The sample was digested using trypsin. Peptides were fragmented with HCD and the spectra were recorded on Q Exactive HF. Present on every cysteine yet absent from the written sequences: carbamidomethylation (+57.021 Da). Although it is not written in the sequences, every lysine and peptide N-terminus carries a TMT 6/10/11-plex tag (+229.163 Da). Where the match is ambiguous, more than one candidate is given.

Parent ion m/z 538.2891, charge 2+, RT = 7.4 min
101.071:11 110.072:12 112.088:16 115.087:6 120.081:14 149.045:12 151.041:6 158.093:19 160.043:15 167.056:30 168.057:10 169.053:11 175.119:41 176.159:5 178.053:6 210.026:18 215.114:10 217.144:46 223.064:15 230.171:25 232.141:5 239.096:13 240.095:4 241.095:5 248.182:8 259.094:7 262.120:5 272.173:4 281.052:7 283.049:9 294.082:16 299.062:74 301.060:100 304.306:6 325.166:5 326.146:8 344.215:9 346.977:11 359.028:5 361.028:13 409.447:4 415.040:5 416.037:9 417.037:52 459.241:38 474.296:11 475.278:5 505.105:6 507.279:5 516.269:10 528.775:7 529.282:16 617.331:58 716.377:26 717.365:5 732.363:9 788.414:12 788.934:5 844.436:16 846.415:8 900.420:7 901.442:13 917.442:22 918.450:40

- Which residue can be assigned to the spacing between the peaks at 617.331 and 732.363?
  Spacing 115.032 -> aspartate (D), residue mass 115.027.

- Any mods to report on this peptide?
  No, none to report.

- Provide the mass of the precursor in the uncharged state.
  From (m/z − 1.00728) × 2 we get 1074.564 Da.

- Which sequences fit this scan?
  NDGTVQGR
Match confidence: near certain
Could also be: nothing close

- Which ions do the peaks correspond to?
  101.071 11 Q immonium
110.072 12 none
112.088 16 R-NH3 immonium
115.087 6 none
120.081 14 none
149.045 12 none
151.041 6 none
158.093 19 y1-NH3
160.043 15 none
167.056 30 none
168.057 10 none
169.053 11 none
175.119 41 y1
176.159 5 none
178.053 6 none
210.026 18 none
215.114 10 y2-NH3
217.144 46 none
223.064 15 none
230.171 25 whole tag
232.141 5 y2
239.096 13 none
240.095 4 none
241.095 5 none
248.182 8 none
259.094 7 none
262.120 5 none
272.173 4 none
281.052 7 none
283.049 9 none
294.082 16 none
299.062 74 none
301.060 100 none
304.306 6 none
325.166 5 none
326.146 8 none
344.215 9 b1
346.977 11 none
359.028 5 none
361.028 13 none
409.447 4 none
415.040 5 none
416.037 9 none
417.037 52 none
459.241 38 b2
474.296 11 none
475.278 5 none
505.105 6 none
507.279 5 none
516.269 10 b3
528.775 7 none
529.282 16 parent-H2O++
617.331 58 y6
716.377 26 b5
717.365 5 none
732.363 9 y7
788.414 12 none
788.934 5 none
844.436 16 b6
846.415 8 none
900.420 7 none
901.442 13 none
917.442 22 none
918.450 40 none

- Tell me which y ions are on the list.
  y1, y2, y6 and y7.